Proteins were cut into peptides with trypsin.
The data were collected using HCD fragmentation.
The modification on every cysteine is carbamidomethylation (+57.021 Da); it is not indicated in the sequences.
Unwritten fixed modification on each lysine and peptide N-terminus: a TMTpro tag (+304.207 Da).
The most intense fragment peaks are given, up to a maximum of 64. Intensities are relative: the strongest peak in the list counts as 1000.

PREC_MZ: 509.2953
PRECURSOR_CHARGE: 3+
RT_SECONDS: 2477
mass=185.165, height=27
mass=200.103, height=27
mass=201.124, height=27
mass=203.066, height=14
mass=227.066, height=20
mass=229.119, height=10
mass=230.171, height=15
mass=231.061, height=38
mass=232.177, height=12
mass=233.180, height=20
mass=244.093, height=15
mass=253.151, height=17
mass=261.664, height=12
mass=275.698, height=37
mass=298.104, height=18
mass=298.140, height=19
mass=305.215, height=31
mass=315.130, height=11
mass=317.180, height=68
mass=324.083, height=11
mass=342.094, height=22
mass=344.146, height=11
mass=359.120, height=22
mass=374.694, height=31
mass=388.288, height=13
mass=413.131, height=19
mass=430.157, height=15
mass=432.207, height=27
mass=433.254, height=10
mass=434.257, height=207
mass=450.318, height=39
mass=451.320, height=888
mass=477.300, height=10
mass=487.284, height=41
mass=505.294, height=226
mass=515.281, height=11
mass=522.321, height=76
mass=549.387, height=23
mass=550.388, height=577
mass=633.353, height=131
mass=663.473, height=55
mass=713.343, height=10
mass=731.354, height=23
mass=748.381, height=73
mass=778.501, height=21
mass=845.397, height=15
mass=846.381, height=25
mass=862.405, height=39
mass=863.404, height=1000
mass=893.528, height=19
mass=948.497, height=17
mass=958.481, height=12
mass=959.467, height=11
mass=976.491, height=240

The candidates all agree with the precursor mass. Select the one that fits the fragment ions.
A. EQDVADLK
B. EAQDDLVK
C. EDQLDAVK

B; EAQDDLVK. Count the b and y ions that match: 2 for A, 12 for B and 5 for C.

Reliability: firm, 99%
Matched peaks:
200.10 AQ internal
201.12 DL-CO internal
203.07 DD-CO internal
229.12 DL internal
231.06 DD internal
244.09 QD internal
275.70 y2^2
305.22 intact tag
315.13 AQD internal
344.15 DDL internal
359.12 QDD internal
430.16 AQDD internal
434.26 b1
451.32 y1
477.30 a2
487.28 b2-H2O
505.29 b2
550.39 y2
633.35 b3
663.47 y3
731.35 b4-NH3
748.38 b4
778.50 y4
845.40 b5-H2O
846.38 b5-NH3
863.40 b5
893.53 y5
948.50 a6
958.48 b6-H2O
959.47 b6-NH3
976.49 b6